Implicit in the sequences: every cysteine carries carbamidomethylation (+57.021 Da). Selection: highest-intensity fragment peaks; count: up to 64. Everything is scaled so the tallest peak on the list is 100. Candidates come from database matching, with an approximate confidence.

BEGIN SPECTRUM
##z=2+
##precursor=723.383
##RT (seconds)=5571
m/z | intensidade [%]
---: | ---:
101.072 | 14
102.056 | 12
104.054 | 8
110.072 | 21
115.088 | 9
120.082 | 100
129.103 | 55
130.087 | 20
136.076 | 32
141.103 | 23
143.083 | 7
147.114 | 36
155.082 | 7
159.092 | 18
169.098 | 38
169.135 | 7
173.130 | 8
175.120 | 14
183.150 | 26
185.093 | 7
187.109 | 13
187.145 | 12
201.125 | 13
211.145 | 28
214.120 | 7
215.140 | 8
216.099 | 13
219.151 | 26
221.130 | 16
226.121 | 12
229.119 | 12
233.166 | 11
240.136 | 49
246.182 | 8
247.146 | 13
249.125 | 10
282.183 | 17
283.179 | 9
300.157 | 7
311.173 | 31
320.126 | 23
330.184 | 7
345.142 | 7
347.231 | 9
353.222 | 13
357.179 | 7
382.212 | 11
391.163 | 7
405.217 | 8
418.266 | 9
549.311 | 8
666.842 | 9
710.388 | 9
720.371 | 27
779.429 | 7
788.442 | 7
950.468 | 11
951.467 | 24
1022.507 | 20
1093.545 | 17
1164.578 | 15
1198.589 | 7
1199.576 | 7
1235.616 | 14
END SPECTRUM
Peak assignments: y1 (147.114), y2 (246.182), y3 (347.231), y4 (418.266), y5 (549.311), y7 (779.429), y9 (951.467), y10 (1022.507), y11 (1093.545), y12 (1164.578), y13 (1235.616), y14^2+ (666.842), b2 (211.145), b3 (282.183), b4 (353.222), y1-H2O (129.103), y1-NH3 (130.087), a2 (183.150), internal-AAA (214.120), internal-PAA (240.136), internal-PAAA (311.173), internal-PAAAA (382.212), M immonium (104.054)
Peptide call: LPAAAAGDMVMATVK (0.99)
Modified residues: none
Molecular formula: C62H108N16O19S2
Monoisotopic mass: 1444.7418 Da
Intensity explained: 42%
From protein: Large ribosomal subunit protein uL14 (RPL23A, A0A1D8PPT5)
Location: 49-63
Organism: Candida albicans
Stretches of unproven order: G7-D8, M9-V10

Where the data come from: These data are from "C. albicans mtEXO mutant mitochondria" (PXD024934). Derived from Candida albicans. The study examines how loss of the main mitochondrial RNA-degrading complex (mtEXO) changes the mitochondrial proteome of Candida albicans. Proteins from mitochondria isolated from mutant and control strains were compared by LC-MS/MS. Conditions of this sample: material: isolated mitochondria; extract: FASP trypsin digest. The protease here was trypsin. The measurements used LTQ Orbitrap Elite as the mass spectrometer and HCD for fragmentation.